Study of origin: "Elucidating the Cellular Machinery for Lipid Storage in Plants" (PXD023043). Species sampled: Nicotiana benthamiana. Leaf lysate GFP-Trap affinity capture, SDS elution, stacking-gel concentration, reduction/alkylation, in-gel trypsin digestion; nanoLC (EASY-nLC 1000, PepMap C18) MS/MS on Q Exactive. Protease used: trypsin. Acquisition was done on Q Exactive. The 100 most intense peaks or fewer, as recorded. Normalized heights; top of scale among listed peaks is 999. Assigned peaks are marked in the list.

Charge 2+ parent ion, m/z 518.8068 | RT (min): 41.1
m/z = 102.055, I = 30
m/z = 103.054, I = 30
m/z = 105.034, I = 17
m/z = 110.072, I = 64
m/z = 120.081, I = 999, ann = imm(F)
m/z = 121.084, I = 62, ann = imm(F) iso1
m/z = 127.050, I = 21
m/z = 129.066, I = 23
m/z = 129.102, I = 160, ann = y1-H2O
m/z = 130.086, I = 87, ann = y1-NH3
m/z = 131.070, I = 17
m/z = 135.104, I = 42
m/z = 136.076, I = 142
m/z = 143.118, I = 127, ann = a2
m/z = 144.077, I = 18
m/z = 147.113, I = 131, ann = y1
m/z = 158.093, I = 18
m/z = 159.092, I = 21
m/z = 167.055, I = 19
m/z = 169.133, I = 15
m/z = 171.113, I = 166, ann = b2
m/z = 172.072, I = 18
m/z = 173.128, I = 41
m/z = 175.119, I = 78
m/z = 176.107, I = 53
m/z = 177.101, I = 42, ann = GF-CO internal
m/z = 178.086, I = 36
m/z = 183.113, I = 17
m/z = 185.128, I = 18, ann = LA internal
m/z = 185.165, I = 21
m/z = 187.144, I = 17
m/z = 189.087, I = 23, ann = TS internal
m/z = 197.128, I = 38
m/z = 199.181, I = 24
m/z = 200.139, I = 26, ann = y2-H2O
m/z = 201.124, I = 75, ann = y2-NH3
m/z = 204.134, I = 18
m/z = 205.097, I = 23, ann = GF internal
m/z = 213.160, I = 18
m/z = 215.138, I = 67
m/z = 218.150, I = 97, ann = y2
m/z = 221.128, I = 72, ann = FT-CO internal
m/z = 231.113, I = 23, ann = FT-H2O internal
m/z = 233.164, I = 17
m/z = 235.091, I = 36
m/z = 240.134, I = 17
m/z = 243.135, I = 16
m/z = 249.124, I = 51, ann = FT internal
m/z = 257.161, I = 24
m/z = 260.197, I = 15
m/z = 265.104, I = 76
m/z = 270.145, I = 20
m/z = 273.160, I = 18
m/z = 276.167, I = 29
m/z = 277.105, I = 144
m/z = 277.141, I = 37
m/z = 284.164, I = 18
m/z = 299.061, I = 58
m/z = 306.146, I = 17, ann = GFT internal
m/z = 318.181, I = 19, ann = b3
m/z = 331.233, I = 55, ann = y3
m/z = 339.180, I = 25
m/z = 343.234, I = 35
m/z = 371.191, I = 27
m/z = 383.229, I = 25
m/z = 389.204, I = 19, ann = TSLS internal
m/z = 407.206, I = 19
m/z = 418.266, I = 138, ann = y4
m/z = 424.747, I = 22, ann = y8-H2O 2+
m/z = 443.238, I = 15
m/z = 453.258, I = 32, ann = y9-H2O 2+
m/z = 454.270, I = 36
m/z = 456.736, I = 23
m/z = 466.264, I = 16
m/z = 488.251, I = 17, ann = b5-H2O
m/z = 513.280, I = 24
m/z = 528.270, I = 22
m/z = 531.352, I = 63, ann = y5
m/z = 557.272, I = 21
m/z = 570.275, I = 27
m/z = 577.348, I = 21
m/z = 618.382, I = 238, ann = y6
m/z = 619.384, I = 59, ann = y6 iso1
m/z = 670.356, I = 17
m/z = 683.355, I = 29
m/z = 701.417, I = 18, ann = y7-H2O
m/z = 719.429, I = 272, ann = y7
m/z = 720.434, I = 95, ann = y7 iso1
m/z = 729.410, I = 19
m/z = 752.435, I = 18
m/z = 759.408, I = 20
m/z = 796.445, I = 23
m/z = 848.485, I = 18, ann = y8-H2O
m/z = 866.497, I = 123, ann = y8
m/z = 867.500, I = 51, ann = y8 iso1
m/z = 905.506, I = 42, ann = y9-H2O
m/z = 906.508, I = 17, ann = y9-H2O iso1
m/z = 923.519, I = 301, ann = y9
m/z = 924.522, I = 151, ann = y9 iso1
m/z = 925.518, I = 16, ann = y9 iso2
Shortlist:
#1 LGFTSLSLAK	0.99
Calculated mass: 1035.5964 Da
Share of listed intensity explained: 68%
Neutral mass: 1035.599 Da
Residues the ladder does not order: none